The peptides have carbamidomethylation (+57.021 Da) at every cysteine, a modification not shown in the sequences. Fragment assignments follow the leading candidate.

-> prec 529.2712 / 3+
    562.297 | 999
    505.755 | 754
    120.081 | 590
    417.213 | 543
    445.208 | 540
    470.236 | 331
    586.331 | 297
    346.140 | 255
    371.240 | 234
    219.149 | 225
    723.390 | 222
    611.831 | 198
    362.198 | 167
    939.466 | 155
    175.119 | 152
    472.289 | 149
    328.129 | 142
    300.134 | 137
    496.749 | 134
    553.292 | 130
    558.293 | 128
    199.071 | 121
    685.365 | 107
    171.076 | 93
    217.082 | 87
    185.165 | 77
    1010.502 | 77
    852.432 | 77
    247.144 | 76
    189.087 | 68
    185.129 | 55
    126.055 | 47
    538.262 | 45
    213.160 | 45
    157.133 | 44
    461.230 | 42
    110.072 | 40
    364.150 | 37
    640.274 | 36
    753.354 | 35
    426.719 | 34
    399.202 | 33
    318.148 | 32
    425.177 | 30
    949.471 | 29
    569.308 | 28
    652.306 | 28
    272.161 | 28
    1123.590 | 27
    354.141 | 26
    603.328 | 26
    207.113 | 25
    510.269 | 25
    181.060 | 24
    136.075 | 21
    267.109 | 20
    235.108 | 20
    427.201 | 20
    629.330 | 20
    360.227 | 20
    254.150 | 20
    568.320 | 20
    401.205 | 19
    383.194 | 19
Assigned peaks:
110.07 → imm(H)
120.08 → imm(F)
157.13 → internal LA-CO
175.12 → y1
185.13 → internal LA
185.17 → internal VL-CO
189.09 → a2
199.07 → b2-H2O
207.11 → internal SF-CO
213.16 → internal VL
217.08 → b2
219.15 → internal FV-CO
235.11 → internal SF
247.14 → internal FV
254.15 → internal LAS-H2O
267.11 → internal EH
272.16 → internal LAS
346.14 → b3-H2O
354.14 → internal SEH
360.23 → internal FVL
362.20 → y6^2
364.15 → b3
371.24 → y3
401.21 → internal LASE
425.18 → internal ASEH
426.72 → y7^2
445.21 → b4-H2O
461.23 → y8-H2O^2
470.24 → y8^2
472.29 → y4
496.75 → y9-H2O^2
505.76 → y9^2
553.29 → y10-H2O^2
558.29 → b5-H2O
562.30 → y10^2
568.32 → y5-H2O
569.31 → y5-NH3
586.33 → y5
611.83 → y11^2
629.33 → b6-H2O
685.37 → y12^2
723.39 → y6
852.43 → y7
939.47 → y8
1010.50 → y9
1123.59 → y10
Likeliest peptide: ESFVLASEHNTPVR (confidence 99%)
Calculated mass: 1584.7896 Da | Precursor error: +1.4 ppm | Neutral mass: 1584.792 Da | Residues whose order the peaks leave open: E1-S2, P12-V13

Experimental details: Origin (species): Homo sapiens. Method used for fragmentation: HCD.